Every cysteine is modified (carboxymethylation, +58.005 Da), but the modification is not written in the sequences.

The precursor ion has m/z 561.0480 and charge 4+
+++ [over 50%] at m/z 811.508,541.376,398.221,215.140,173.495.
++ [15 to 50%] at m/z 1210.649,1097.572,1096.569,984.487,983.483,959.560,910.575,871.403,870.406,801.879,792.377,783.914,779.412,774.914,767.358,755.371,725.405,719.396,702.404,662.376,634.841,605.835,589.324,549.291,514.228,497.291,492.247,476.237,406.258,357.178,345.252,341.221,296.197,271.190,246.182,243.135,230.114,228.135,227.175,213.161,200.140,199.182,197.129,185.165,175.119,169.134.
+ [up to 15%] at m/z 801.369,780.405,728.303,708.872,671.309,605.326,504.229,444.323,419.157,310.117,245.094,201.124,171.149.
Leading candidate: FLHVLDTFDGHFDGVPVVVK, high, 99%
PTMs: none | Precursor mass error: -0.0 ppm | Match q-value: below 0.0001 | Observed mass: 2240.163 Da
Identified fragments:
b3 398.221
y5 541.376
y5^2 271.190
VPV internal 296.197
b4 497.291
y2 246.182
y12^2 634.841
y3 345.252
y9 959.560
b6 725.405
b14-18^2 792.377
b14^2 801.369
DGH internal 310.117
y4 444.323

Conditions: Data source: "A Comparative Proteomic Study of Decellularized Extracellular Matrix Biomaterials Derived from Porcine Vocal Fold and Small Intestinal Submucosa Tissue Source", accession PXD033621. Taxonomy: Sus scrofa. Recorded for this sample: material: vocal fold; treatment: decellularized. The peptides result from digestion with trypsin. Which instrument? Orbitrap Fusion.